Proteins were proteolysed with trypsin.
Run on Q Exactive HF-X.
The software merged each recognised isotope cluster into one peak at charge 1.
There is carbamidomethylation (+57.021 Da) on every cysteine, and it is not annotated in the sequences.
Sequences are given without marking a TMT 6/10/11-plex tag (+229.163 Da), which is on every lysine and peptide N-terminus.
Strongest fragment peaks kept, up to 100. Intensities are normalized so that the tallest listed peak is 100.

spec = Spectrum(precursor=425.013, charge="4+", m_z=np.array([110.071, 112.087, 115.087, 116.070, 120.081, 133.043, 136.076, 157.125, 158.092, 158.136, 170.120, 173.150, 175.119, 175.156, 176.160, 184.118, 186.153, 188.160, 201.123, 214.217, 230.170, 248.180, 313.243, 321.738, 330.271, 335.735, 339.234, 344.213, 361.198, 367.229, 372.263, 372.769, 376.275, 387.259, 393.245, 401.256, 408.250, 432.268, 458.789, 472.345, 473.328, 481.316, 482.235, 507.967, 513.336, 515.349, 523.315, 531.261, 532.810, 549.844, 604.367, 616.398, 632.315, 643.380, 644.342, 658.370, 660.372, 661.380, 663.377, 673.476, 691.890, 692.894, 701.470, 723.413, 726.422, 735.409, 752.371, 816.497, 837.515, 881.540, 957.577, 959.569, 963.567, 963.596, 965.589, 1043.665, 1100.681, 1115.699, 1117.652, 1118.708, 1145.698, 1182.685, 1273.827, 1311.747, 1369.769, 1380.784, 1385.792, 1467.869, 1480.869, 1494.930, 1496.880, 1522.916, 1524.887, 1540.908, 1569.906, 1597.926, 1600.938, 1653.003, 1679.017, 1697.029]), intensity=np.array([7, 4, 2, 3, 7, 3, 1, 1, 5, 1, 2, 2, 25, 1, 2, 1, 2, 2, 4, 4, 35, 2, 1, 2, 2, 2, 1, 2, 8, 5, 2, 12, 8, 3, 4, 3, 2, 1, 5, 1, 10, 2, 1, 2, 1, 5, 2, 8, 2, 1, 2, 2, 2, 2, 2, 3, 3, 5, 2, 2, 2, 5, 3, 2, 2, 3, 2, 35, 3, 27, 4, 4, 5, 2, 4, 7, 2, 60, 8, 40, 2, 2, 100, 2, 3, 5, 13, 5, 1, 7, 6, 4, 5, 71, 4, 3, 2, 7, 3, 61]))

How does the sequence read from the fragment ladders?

The precursor at m/z 425.013 with charge 4+ has a neutral mass of 1696.023 Da.

With a proton (1.007) as the starting point, the b ladder from the N-terminus reads:
b1 344.213: +343.206 = N with the terminal +229.16
b2 701.470: +357.257 = K(+229.16)
b3 816.497: +115.027 = D
b4 963.567: +147.070 = F
b ion 1522.916: +559.349 = residues not identified by this step
Step from the final b ion to the whole peptide (MH+ - H2O): 156.10 = R

Result: NKDF[559.349]R, incomplete where a mass is shown.

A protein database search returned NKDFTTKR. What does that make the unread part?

The gap of 559.349 is TTK(tmt), calculated 559.353.
Calculated mass 1696.024 Da; observed 1696.023 Da.

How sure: 0.99
Peak identities: 175.119 [y1], 881.540 [y5], 344.213 [b1], 701.470 [b2], 816.497 [b3], 963.567 [b4], 532.810 [b5²⁺], 1522.916 [b7], 158.092 [y1-NH3], 515.349 [y2-NH3], 616.398 [y3-NH3], 432.268 [y5-H2O²⁺], 673.476 [a2], 1494.930 [a7], 1697.029 [precursor], 112.087 [immonium R-NH3], 120.081 [immonium F], 230.170 [cleaved tag]